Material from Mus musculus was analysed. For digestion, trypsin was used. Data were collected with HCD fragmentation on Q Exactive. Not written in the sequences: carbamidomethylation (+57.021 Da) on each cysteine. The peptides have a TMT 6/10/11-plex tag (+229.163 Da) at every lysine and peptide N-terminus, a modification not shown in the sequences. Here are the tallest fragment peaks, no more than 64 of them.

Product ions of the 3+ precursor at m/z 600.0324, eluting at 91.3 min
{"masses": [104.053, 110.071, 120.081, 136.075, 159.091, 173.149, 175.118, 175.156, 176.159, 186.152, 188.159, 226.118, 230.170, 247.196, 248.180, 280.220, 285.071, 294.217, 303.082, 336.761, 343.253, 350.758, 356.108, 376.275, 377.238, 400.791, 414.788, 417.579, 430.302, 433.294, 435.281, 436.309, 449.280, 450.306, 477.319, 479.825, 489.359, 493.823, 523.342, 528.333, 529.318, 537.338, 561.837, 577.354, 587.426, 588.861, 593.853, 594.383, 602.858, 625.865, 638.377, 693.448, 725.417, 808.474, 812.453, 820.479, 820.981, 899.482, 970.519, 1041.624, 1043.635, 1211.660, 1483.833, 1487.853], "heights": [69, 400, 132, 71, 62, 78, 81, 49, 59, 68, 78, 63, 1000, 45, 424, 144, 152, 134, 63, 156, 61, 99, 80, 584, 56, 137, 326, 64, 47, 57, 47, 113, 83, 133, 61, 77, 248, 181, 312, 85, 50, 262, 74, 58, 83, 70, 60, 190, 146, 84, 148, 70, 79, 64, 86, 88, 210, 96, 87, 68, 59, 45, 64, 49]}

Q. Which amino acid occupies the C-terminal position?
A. The residue is lysine (K).

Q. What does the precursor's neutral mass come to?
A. By the relation M = (m/z − 1.00728) × 3, M is 1797.075 Da.

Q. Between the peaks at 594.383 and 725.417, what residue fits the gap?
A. The gap is 131.034, which matches methionine (M), residue mass 131.040.

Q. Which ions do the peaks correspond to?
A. 376.28 -> y1, 523.34 -> y2, 594.38 -> y3, 725.42 -> y4, 812.45 -> y5, 899.48 -> y6, 970.52 -> y7, 1211.66 -> y9, 587.43 -> b1, 294.22 -> b1++, 350.76 -> b2++, 414.79 -> b3++, 450.31 -> b4++, 493.82 -> b5++, 537.34 -> b6++, 602.86 -> b7++, 638.38 -> b8++, 577.35 -> y3-NH3, 528.33 -> b6-H2O++, 593.85 -> b7-H2O++, 104.05 -> M immonium, 120.08 -> F immonium, 230.17 -> cleaved tag

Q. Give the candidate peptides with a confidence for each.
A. KIQASSMAFK
Assignment confidence: secure